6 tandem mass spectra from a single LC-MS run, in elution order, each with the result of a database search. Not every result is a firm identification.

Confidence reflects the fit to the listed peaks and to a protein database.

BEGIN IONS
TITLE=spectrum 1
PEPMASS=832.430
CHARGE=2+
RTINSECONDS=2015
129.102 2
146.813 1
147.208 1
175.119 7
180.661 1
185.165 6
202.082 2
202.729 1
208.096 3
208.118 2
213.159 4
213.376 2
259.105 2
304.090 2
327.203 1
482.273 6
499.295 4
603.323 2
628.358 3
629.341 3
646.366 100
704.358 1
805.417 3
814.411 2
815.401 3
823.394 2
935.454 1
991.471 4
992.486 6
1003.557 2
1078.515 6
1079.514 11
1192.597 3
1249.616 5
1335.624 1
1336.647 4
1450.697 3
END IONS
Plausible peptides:
* VINSGLSGETTSGGLNR isolated at M+2	99%
Calculated monoisotopic mass: 1660.8380 Da; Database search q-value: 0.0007
Annotated peaks:
- y1, 175.119
- a2, 185.165
- b2, 213.159
- b3, 327.203
- y6, 603.323
- y7, 704.358
- y8, 805.417
- y10, 991.471
- y11, 1078.515
- y11 iso1, 1079.514
- y14, 1335.624

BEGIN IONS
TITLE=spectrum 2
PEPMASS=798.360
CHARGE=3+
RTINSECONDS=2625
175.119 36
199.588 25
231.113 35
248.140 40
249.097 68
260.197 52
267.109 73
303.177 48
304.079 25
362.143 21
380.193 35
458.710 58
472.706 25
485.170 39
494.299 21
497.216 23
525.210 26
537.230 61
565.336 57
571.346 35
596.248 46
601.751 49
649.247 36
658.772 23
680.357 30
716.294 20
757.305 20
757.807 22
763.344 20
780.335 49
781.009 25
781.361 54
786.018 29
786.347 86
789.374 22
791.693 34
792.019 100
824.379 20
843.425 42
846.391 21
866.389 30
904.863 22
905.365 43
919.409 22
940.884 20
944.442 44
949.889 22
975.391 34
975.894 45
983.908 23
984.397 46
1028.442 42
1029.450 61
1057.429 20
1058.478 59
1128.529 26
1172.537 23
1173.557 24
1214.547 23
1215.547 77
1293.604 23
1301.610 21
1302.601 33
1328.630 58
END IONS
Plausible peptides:
* QFYDRNHEENNTYDASFLK isolated at M+2	90%
* QFYDRNHEEN[+0.9840]NTYDASFLK isolated at M+1	5%
Calculated monoisotopic mass: 2390.0564 Da; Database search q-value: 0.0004
Annotated peaks for the first candidate:
- a2, 248.140
- y2, 260.197
- b7-NH3²⁺, 472.706
- y4, 494.299
- b8-NH3²⁺, 537.230
- y5, 565.336
- b9-NH3²⁺, 601.751
- b10-NH3²⁺, 658.772
- y6, 680.357
- parent-H2O³⁺, 791.693
- parent-NH3³⁺, 792.019
- b6, 824.379
- y7, 843.425
- b14-H2O²⁺, 904.863
- b14-NH3²⁺, 905.365
- y15²⁺, 919.409
- b15-NH3²⁺, 940.884
- b16-H2O²⁺, 983.908
- b16-NH3²⁺, 984.397
- b17-H2O²⁺, 1057.429
- y17²⁺, 1058.478
- y10, 1172.537
- y11, 1301.610

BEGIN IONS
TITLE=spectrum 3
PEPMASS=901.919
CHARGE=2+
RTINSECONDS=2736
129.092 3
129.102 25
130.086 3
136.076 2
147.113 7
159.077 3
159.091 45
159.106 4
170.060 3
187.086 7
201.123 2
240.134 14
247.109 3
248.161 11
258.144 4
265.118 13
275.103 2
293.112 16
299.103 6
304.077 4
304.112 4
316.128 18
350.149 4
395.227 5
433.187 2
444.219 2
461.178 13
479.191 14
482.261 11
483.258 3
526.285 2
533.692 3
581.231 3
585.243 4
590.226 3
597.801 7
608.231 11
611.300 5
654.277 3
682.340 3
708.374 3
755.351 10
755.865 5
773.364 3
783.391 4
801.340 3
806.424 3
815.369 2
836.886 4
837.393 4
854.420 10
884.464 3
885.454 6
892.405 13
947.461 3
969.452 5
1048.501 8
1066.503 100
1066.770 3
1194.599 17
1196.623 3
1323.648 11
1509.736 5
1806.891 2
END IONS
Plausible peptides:
* EYWEKPDATAESFTK isolated at M+1	99%
Calculated monoisotopic mass: 1800.8206 Da; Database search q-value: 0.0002
Annotated peaks:
- y1-H2O, 129.102
- y1-NH3, 130.086
- Y immonium, 136.076
- y1, 147.113
- W immonium, 159.091
- EK-H2O internal, 240.134
- y2, 248.161
- EK internal, 258.144
- a2, 265.118
- b2-H2O, 275.103
- b2, 293.112
- WE internal, 316.128
- YW internal, 350.149
- y3, 395.227
- b3-H2O, 461.178
- b3, 479.191
- y4, 482.261
- b4-H2O, 590.226
- y11²⁺, 597.801
- b4, 608.231
- y5, 611.300
- y6, 682.340
- y7, 783.391
- b6-H2O, 815.369
- y14²⁺, 836.886
- y8-NH3, 837.393
- y8, 854.420
- parent-H2O²⁺, 892.405
- y9, 969.452
- y10-H2O, 1048.501
- y10, 1066.503
- y11, 1194.599
- y12, 1323.648
- y13, 1509.736

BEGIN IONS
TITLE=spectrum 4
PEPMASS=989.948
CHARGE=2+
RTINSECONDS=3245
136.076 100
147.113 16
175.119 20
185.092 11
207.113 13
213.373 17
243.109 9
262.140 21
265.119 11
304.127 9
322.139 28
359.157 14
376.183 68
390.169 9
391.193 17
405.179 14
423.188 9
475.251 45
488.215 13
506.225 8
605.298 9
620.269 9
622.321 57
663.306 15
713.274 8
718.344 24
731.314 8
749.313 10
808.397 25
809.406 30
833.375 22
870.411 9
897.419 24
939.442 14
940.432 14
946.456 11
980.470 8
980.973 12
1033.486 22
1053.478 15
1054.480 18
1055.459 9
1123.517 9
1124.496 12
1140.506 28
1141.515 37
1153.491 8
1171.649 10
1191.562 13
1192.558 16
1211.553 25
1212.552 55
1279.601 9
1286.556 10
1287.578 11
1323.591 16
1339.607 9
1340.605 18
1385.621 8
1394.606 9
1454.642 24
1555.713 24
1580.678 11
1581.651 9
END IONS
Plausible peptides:
* TGYTTNQASNMWFVNDK isolated at M+2	75%
* TGYTTNQASN[+0.9840]MWFVNDK isolated at M+1	15%
Annotated peaks for the first candidate:
- Y immonium, 136.076
- y1, 147.113
- NQ internal, 243.109
- y2, 262.140
- YT internal, 265.119
- b3-H2O, 304.127
- b3, 322.139
- y3-NH3, 359.157
- y3, 376.183
- b4-H2O, 405.179
- b4, 423.188
- y4, 475.251
- b5-H2O, 506.225
- y5-NH3, 605.298
- b6-H2O, 620.269
- y5, 622.321
- b7-NH3, 749.313
- y6, 808.397
- y6 iso1, 809.406
- y7, 939.442
- y8, 1053.478
- y8 iso1, 1054.480
- y9, 1140.506
- y9 iso1, 1141.515
- y10, 1211.553
- y10 iso1, 1212.552
- y11, 1339.607
- y11 iso1, 1340.605

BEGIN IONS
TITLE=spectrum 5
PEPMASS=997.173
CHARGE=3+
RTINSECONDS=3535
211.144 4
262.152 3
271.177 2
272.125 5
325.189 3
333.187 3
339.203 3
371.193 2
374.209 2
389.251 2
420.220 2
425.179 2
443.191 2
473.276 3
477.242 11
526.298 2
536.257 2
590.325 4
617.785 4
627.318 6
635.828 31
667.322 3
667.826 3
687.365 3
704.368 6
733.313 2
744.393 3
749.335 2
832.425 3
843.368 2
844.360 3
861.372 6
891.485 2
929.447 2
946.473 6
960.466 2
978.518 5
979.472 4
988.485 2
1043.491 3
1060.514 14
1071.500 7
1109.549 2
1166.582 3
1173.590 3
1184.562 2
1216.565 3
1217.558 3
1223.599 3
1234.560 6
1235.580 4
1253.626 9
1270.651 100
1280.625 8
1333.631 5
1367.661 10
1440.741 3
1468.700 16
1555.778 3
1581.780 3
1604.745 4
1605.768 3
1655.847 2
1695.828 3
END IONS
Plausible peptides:
* GASSASGTNQPLYVVDGIPINNQNLGSASR isolated at M+2	99%
Calculated monoisotopic mass: 2986.4744 Da; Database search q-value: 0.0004
Annotated peaks:
- PL internal, 211.144
- y2, 262.152
- VDG internal, 272.125
- PIN internal, 325.189
- y3, 333.187
- QPL internal, 339.203
- VVDG internal, 371.193
- PLY internal, 374.209
- y4, 420.220
- b6-H2O, 443.191
- PLYV internal, 473.276
- y5, 477.242
- y6, 590.325
- y12-NH3²⁺, 627.318
- y12²⁺, 635.828
- y7, 704.368
- b9, 733.313
- y8, 832.425
- b10-H2O, 843.368
- b10, 861.372
- y9-NH3, 929.447
- y9, 946.473
- y10-NH3, 1043.491
- y10, 1060.514
- b12, 1071.500
- y11, 1173.590
- b13-H2O, 1216.565
- b13-NH3, 1217.558
- b13, 1234.560
- y12-NH3, 1253.626
- y12, 1270.651
- b14, 1333.631
- y14, 1440.741
- y15, 1555.778
- b17, 1604.745

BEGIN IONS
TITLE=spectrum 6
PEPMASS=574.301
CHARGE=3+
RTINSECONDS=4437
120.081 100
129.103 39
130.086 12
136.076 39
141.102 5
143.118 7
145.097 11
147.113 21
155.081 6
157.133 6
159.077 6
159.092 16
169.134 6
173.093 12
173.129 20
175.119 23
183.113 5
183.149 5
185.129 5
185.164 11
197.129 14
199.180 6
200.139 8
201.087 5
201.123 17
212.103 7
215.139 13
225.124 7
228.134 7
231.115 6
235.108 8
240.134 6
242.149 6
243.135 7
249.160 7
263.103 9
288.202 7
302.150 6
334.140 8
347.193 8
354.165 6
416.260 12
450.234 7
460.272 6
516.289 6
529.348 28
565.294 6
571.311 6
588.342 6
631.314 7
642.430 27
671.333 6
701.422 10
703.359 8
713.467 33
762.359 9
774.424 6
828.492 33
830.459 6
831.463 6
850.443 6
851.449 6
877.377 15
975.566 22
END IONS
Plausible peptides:
* ELEFQELEIQLAEK isolated at M+2	95%
Calculated monoisotopic mass: 1717.8774 Da; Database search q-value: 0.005
Annotated peaks:
- F immonium, 120.081
- y1-H2O, 129.103
- y1-NH3, 130.086
- y1, 147.113
- a2, 215.139
- b2-H2O, 225.124
- b2, 243.135
- y3, 347.193
- b3-H2O, 354.165
- y4, 460.272
- y5-NH3, 571.311
- y5, 588.342
- y6, 701.422
- y7, 830.459
- y7 iso1, 831.463

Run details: The biological source of the sample is Maribacter sp. MAR_2009_72. The study asks how particle-associated Maribacter strains degrade laminarin without a canonical polysaccharide utilization locus. Maribacter sp. MAR_2009_72 was grown on limiting casamino acids alone or with added laminarin, glucose or galactose, in triplicate cultures, and whole-cell proteomes were compared. The digesting enzyme was trypsin. The mass spectrometer used was Q Exactive HF, with HCD as the fragmentation method.